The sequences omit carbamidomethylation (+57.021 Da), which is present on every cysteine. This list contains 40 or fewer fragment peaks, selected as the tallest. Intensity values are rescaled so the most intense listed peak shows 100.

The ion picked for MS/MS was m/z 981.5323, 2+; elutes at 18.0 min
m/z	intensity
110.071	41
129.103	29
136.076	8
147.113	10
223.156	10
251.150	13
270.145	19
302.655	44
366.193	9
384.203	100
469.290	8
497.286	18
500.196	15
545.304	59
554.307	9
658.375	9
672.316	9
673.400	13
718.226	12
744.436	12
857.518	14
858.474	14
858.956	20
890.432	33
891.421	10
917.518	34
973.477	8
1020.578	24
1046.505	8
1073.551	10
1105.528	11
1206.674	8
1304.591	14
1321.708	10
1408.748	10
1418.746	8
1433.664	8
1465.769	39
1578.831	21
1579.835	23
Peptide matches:
#1 FVHLGSDSVYLAKPVSSR, 0.99
Matched intensity: 60% | Backbone bonds with an ion: 10 of 17 | Measured neutral mass: 1961.050 Da
Matched peaks: b3 (384.203) | y5 (545.304) | imm H (110.071) | y14 (1465.769) | y9 (1020.578) | y15+i (1579.835) | y15 (1578.831) | b4 (497.286) | y8 (857.518) | HL internal (251.150) | y6 (673.400) | y7 (744.436) | b10 (1105.528) | HL-CO internal (223.156) | y13 (1408.748) | y12 (1321.708) | b3-H2O (366.193) | b5 (554.307) | imm Y (136.076) | y11 (1206.674) | a4 (469.290)

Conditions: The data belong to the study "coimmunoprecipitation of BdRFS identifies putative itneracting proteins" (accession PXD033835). organism=Brachypodium distachyon. The study looks for proteins that interact with the Brachypodium distachyon Regulator of Stress and Flowering protein (BdRFS) in healthy leaf tissue. An N-terminally His-SUMO-tagged BdRFS, truncated by its first 45 residues to make it soluble, was used as bait for co-immunoprecipitation, and the eluted proteins were identified by LC-MS/MS. Recorded for this sample: material: leaf; health: healthy; extract: co-immunoprecipitation eluate, in-gel trypsin digest. Digestion protease: trypsin. The instrument in this experiment was Q Exactive HF; ions were fragmented by HCD.